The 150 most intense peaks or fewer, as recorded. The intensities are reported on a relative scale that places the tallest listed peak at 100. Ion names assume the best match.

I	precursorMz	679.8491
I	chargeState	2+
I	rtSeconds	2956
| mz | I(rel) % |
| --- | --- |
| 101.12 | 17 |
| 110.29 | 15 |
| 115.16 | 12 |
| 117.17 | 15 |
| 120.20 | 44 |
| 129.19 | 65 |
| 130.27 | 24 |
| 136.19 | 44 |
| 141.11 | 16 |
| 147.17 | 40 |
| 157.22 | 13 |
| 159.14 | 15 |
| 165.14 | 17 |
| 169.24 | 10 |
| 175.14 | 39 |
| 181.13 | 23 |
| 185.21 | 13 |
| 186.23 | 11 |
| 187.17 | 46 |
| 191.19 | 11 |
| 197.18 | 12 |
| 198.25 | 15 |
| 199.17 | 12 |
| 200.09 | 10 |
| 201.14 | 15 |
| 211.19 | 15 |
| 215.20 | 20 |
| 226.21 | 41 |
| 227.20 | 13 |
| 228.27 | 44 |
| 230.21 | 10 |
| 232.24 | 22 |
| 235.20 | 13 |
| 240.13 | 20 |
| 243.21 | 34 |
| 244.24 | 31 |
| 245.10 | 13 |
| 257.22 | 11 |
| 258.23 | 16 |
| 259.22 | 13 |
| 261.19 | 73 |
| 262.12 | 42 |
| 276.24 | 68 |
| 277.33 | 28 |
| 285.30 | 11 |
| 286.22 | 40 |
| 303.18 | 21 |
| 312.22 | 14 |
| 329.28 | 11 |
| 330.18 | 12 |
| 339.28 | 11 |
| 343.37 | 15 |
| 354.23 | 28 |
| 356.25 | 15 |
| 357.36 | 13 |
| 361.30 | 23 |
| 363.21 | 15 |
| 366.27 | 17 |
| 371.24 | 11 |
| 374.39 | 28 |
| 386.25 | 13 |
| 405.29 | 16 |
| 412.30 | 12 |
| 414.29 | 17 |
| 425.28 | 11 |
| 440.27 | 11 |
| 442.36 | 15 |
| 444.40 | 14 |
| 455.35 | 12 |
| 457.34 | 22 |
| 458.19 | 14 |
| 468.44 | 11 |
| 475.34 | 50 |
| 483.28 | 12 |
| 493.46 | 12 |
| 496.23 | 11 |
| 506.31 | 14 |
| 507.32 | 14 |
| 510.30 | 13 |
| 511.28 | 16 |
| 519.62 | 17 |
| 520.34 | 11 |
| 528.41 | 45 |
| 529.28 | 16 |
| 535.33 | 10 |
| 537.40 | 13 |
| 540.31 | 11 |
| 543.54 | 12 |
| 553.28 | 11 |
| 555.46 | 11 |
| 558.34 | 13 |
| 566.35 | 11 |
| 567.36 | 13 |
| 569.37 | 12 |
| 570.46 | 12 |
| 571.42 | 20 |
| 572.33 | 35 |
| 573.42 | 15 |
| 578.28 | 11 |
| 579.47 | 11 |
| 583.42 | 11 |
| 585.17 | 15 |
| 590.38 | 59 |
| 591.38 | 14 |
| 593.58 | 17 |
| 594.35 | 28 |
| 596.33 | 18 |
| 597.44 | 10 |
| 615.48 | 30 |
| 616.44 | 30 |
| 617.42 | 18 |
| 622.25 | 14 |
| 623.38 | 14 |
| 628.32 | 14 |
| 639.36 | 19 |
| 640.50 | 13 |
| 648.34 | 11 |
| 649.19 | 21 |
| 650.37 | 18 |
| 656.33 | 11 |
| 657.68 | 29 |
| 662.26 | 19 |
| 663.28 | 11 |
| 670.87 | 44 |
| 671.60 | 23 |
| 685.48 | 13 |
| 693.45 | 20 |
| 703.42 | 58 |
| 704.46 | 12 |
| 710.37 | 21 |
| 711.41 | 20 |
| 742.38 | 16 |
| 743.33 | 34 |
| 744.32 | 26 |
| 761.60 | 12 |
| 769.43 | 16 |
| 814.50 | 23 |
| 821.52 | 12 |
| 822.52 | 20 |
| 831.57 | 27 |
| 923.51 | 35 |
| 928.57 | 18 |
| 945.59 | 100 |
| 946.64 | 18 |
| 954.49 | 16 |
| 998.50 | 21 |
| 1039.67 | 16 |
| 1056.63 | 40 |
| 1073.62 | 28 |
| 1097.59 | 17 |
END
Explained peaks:
ion	m/z
y(1) +K	147.17
y(2) +N	261.19
y(3) +L	374.39
y(4) +T	475.34
y(5) +D	590.38
y(6) +L	703.42
y(7) +Q	831.57
y(8) +N	945.59
y(9) +Q	1073.62
b(2) +AD	187.17
b(3) +V	286.22
b(4) +Q	414.29
b(5) +N	528.41
b(6) +Q	656.33
b(7) +L	769.43
y(1)-H2O	129.19
y(2)-H2O	243.21
y(3)-H2O	356.25
y(4)-H2O	457.34
b(5)-H2O	510.30
b(5)-NH3	511.28
b(6)-NH3	639.36
a(2)	159.14
a(3)	258.23
a(4)	386.25
prec-H2O++	670.87
b(5) iso1	529.28
y(5) iso1	591.38
y(6) iso1	704.46
y(8) iso1	946.64
Match: ADVQNQLDTLNK (very high)
Modifications: none
Precursor mass error: -0.1 ppm
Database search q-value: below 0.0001

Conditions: Protein digestion was performed with trypsin. For these measurements the instrument was Orbitrap Fusion Lumos. MS2 resolution: low (0.5 m/z tolerance).